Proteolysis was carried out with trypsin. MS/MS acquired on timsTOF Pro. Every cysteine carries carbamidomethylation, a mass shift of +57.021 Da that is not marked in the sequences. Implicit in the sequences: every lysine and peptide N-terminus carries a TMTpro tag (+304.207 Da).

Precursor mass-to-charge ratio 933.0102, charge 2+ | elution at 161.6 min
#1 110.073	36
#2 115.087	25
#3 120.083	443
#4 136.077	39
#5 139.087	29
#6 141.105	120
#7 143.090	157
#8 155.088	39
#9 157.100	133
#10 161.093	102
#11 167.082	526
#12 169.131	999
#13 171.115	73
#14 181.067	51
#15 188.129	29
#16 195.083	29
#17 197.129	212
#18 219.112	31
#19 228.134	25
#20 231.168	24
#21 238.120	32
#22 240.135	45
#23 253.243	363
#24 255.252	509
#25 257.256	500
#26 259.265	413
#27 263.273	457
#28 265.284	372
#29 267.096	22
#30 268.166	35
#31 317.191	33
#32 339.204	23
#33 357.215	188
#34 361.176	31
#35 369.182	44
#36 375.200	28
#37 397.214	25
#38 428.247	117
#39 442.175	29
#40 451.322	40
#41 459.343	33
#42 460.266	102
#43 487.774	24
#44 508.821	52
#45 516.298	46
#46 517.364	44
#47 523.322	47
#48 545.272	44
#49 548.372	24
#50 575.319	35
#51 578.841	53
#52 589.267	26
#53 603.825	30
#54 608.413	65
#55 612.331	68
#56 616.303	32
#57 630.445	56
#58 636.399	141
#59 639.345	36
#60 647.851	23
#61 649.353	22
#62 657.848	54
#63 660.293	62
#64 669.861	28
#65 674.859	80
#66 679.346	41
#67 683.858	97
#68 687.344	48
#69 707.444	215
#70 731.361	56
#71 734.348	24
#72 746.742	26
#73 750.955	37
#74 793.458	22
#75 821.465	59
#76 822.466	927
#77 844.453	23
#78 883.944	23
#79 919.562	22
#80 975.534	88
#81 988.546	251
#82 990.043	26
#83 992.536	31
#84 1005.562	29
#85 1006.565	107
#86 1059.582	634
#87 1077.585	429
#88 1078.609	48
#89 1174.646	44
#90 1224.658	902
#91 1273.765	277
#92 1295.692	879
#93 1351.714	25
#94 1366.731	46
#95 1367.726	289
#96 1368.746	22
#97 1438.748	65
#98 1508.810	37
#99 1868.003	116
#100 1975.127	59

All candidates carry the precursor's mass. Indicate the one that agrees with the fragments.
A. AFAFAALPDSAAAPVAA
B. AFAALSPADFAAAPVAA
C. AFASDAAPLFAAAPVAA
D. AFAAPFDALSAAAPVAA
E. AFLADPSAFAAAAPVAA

E, which is AFLADPSAFAAAAPVAA.

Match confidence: secure, 99%
Fragment matches:
ion	m/z
F immonium	120.083
y2	161.093
internal PV	197.129
internal AF	219.112
internal AAP	240.135
internal APV	268.166
y4-H2O	339.204
y4	357.215
y5	428.247
b2	523.322
internal PSAFAA	545.272
a3	608.413
b3	636.399
b4	707.444
b5	822.466
b7-H2O	988.546
b7	1006.565
b8-H2O	1059.582
b8	1077.585
b9	1224.658
b10	1295.692
b11	1366.731
b13	1508.810